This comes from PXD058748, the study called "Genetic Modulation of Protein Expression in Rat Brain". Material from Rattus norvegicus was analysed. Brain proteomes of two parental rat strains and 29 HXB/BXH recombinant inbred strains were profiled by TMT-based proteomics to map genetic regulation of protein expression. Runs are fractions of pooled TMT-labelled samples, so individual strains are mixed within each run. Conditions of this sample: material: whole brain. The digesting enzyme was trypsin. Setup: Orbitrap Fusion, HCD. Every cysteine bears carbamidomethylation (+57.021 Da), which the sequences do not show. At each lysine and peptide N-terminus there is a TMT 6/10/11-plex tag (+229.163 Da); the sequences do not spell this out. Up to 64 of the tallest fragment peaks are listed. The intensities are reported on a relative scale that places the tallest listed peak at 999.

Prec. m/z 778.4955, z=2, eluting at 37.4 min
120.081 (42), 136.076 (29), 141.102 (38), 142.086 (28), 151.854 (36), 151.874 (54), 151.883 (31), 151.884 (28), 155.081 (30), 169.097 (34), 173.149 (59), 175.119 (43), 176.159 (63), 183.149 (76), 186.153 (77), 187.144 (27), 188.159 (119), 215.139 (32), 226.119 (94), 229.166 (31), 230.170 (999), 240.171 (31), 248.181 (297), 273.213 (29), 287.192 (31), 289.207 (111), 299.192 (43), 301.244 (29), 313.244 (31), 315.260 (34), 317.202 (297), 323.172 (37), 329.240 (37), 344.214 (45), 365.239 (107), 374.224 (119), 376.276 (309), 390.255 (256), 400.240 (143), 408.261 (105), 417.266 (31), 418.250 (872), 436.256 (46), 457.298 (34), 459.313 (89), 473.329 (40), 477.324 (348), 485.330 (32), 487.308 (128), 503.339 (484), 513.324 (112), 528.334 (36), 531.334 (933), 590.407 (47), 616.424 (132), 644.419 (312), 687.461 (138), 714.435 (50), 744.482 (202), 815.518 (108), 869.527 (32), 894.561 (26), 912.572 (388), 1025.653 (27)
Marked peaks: y1 (376.28), y2 (477.32), y3 (590.41), y4 (687.46), y5 (744.48), y6 (815.52), y6^2+ (408.26), y7 (912.57), y8 (1025.65), b1 (317.20), b2 (418.25), b3 (531.33), b4 (644.42), b7 (869.53), y2-18 (459.31), y7-18 (894.56), b2-18 (400.24), a1 (289.21), a2 (390.26), a3 (503.34), a4 (616.42), internal PA-28 (141.10), internal GP (155.08), internal PA (169.10), internal TL-28 (187.14), internal TL (215.14), internal PAG (226.12), internal PAGP (323.17), internal PAGPI (436.26), whole tag (230.17)
Possible peptides:
1. STLIPAGPITK (prob. 99%)
Modifications: only the fixed ones
Elemental formula: C66[13C]8H128N14[15N]2O19
Monoisotopic mass: 1554.9751 Da
Mass error: +0.9 ppm
Intensity explained: 77%
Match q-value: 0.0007
Source protein: Family with sequence similarity 117, member B (Fam117b, F1M8D5)
Location: 321-331
Observed mass: 1554.976 Da
Order not fixed by the main ion series: none